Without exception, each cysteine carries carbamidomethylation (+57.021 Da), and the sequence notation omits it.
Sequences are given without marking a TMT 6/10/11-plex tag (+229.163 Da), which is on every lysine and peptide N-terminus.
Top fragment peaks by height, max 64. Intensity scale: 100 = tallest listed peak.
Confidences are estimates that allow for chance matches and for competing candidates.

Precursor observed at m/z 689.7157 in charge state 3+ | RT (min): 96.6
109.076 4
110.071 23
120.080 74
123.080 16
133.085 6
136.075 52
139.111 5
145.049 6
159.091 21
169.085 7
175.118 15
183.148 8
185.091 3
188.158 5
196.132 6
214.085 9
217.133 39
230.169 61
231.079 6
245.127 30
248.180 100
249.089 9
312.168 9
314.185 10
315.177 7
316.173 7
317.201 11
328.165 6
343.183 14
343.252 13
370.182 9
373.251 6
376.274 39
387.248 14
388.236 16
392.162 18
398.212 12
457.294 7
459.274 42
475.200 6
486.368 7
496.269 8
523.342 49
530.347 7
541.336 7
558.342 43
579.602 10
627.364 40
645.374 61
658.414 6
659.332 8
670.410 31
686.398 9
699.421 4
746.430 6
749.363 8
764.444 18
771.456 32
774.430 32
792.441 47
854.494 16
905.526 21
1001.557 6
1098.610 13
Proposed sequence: SAAVSFIPFM(ox)TFFK
Match probability: 0.99
Mods: oxidation on M10; Elemental formula: C95[13C]8H153N17[15N]2O23S; Matched intensity: 61%; Bond coverage: 11 of 13; From protein: Interferon gamma inducible protein 47 (Ifi47, Q99M59); Taxon: Mus musculus; Residues the ladder does not order: P8-M10
Explained peaks:
120.08	immonium F
217.13	internal PF-CO
230.17	whole tag
231.08	internal M(ox)T-H2O
245.13	internal PF
249.09	internal M(ox)T
317.20	b1
376.27	y1
388.24	b2
392.16	internal PFM(ox)
459.27	b3
523.34	y2
530.35	a4
558.34	b4
627.36	b5-H2O
645.37	b5
670.41	y3
764.44	a6
771.46	y4
774.43	b6-H2O
792.44	b6
854.49	y5-CH4SO
905.53	b7
1001.56	y6-CH4SO
1098.61	y7-CH4SO

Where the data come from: The sample was obtained from Mus musculus. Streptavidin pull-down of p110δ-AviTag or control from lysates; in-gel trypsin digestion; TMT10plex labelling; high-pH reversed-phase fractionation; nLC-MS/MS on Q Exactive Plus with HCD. Experimental condition: material: CD4+ T cell blasts; extract: streptavidin affinity purification; mixed: p110δ-AviTag vs control pull-down, unstimulated vs TCR-stimulated. The proteins had been digested by trypsin. The instrument was Q Exactive Plus, and the fragmentation method was HCD.